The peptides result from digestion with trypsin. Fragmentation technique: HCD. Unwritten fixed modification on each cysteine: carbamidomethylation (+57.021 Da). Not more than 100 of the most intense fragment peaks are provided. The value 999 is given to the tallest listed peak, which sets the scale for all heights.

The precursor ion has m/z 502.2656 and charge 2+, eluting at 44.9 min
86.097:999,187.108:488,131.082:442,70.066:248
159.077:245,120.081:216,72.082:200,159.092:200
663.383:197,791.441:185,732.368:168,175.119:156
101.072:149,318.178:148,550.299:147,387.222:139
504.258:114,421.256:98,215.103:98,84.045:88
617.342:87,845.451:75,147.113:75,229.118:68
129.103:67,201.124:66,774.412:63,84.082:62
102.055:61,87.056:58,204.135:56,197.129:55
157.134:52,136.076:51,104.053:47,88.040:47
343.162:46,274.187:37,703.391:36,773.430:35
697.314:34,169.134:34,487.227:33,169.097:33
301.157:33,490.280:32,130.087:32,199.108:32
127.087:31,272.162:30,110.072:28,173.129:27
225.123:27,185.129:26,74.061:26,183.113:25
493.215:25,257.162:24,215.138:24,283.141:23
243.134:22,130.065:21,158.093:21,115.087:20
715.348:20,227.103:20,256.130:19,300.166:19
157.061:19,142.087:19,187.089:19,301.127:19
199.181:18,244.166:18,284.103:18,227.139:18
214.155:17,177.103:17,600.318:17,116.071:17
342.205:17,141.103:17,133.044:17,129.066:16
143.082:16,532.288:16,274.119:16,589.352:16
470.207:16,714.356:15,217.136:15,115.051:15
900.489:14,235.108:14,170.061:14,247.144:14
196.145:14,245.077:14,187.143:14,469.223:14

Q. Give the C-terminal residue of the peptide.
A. The residue is lysine (K).

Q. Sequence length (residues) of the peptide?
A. It has 9 residues.

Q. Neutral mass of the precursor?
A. 1002.517 Da, obtained as 2 × (m/z − 1.00728).

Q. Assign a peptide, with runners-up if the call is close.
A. SALDLWNGK
Probability correct: 99%
Competing matches: nothing close

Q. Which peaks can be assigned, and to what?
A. 86.097 [immonium L/I]; 187.108 [y2-NH3]; 131.082 [a2]; 159.077 [b2]; 159.092 [immonium W]; 732.368 [y6]; 318.178 [y3]; 504.258 [y4]; 617.342 [y5]; 845.451 [y7]; 147.113 [y1]; 229.118 [LD internal]; 129.103 [y1-H2O]; 201.124 [LD-CO internal]; 84.082 [immonium K-NH3]; 87.056 [immonium N]; 204.135 [y2]; 157.134 [AL-CO internal]; 88.040 [immonium D]; 487.227 [y4-NH3]; 130.087 [y1-NH3]; 272.162 [b3]; 185.129 [AL internal]; 715.348 [y6-NH3]; 300.166 [y3-H2O]; 301.127 [WN internal]; 244.166 [a3]; 600.318 [y5-NH3]; 342.205 [LDL internal]; 714.356 [y6-H2O]

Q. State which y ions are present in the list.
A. y1, y2, y3, y4, y5, y6 and y7.

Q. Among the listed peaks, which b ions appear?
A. b2 and b3.

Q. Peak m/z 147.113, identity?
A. m/z 147.113 is y1: the last residue (K), charge 1+.